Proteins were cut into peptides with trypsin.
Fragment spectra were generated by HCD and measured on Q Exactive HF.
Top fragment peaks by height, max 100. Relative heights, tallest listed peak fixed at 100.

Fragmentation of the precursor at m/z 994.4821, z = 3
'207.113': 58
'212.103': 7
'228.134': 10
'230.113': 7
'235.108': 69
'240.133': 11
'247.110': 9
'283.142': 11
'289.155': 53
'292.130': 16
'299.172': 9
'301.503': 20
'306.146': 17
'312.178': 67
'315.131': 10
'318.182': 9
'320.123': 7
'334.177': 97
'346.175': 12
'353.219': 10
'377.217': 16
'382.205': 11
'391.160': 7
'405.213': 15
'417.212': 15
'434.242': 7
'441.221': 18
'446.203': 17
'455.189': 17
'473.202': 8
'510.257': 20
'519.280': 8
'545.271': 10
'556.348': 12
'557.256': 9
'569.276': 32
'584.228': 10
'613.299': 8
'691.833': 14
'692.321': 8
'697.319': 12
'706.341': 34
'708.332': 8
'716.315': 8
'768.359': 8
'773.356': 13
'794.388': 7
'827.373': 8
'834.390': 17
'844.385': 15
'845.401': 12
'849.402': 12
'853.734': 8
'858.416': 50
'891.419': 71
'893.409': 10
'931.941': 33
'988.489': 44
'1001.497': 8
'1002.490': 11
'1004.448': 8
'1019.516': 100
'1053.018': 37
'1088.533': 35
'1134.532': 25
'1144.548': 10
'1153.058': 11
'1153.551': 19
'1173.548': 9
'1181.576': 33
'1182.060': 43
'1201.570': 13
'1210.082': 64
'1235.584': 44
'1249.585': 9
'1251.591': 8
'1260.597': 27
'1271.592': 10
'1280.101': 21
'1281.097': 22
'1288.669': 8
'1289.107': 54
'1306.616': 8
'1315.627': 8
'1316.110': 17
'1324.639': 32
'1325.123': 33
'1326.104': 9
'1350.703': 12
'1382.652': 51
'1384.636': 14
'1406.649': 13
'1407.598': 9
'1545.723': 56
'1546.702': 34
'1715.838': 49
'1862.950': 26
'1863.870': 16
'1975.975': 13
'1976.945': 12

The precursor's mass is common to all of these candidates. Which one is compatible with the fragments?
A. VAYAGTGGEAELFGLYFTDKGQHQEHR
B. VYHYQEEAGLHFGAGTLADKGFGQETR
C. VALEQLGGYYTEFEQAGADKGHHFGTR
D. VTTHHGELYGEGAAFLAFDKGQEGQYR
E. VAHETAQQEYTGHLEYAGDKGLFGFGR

Answer A: VAYAGTGGEAELFGLYFTDKGQHQEHR. b and y ions matched: 29 for A, 4 for B, 3 for C, 1 for D and 0 for E.

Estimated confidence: 99%
Fragment annotation: 207.113 -> int. AY-CO; 212.103 -> int. AGT-H2O; 230.113 -> int. AGT; 235.108 -> int. AY; 292.130 -> int. YAG; 306.146 -> int. AYA; 312.178 -> y2; 315.131 -> int. GGEA; 318.182 -> int. LFG; 334.177 -> b3; 377.217 -> a4; 405.213 -> b4; 441.221 -> y3; 510.257 -> y8²⁺; 545.271 -> b6-H2O; 569.276 -> y4; 691.833 -> y11²⁺; 706.341 -> y5; 773.356 -> y12²⁺; 834.390 -> y6; 849.402 -> y14-H2O²⁺; 858.416 -> y14²⁺; 891.419 -> y7; 931.941 -> y15²⁺; 988.489 -> y16²⁺; 1001.497 -> y8-H2O; 1002.490 -> y8-NH3; 1019.516 -> y8; 1053.018 -> y17²⁺; 1088.533 -> y18²⁺; 1134.532 -> y9; 1144.548 -> y19-NH3²⁺; 1153.058 -> y19²⁺; 1153.551 -> y19²⁺ 13C; 1181.576 -> y20²⁺; 1201.570 -> y21-NH3²⁺; 1210.082 -> y21²⁺; 1235.584 -> y10; 1251.591 -> y22-H2O²⁺; 1260.597 -> y22²⁺; 1280.101 -> y23-H2O²⁺; 1289.107 -> y23²⁺; 1315.627 -> y24-H2O²⁺; 1316.110 -> y24-NH3²⁺; 1324.639 -> y24²⁺; 1382.652 -> y11; 1545.723 -> y12; 1715.838 -> y14; 1975.975 -> y16